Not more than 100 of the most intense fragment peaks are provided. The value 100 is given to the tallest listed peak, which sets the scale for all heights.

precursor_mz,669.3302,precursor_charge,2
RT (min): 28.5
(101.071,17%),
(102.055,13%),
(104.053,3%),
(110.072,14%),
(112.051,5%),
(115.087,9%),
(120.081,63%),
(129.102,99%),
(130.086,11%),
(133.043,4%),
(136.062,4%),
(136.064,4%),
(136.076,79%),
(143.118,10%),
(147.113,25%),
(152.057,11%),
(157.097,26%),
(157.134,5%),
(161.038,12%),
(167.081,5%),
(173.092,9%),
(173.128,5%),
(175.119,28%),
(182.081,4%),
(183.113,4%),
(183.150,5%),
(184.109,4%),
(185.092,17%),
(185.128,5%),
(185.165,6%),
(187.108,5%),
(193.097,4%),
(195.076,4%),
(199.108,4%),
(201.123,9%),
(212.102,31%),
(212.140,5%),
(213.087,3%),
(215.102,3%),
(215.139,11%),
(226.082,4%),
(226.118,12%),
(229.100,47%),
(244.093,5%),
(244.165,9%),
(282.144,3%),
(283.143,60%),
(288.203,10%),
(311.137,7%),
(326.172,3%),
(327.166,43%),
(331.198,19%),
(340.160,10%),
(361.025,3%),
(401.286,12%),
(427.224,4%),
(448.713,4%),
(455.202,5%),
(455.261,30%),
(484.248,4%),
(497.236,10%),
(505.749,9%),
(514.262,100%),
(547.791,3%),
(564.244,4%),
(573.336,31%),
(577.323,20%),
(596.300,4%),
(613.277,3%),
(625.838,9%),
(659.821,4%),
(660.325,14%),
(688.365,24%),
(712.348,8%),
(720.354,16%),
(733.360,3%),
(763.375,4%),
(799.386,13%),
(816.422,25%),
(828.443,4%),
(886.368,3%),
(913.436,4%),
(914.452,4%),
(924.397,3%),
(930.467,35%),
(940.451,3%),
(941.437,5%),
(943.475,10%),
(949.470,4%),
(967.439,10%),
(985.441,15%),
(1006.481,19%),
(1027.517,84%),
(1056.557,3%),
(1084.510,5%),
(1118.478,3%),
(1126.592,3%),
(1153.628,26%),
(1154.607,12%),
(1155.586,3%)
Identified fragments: 175.119 is y1 +R, 288.203 is y2 +L, 401.286 is y3 +I, 573.336 is y5 +GD, 688.365 is y6 +D, 816.422 is y7 +Q, 930.467 is y8 +N, 1027.517 is y9 +P, 514.262 is y9²⁺, 311.137 is b2 +FY, 913.436 is y8-NH3, 505.749 is y9-NH3²⁺, 283.143 is a2, 660.325 is parent-H2O²⁺, 184.109 is internal PN-CO, 212.102 is internal PN, 244.093 is internal QD, 340.160 is internal PNQ, 101.071 is immonium Q, 120.081 is immonium F, 136.076 is immonium Y
Putative peptide: FYPNQDGDILR
ID confidence: high, 99%
Elemental formula: C60H88N16O19
Calculated mass: 1336.6412 Da
Error: +3.5 ppm
Intensity explained: 45%
Cleavages seen: 8 of 10
Organism: Homo sapiens
Measured neutral mass: 1336.646 Da
Stretches of unproven order: F1-Y2, G7-D8

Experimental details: The sample is from Homo sapiens. Fragmentation was done with HCD.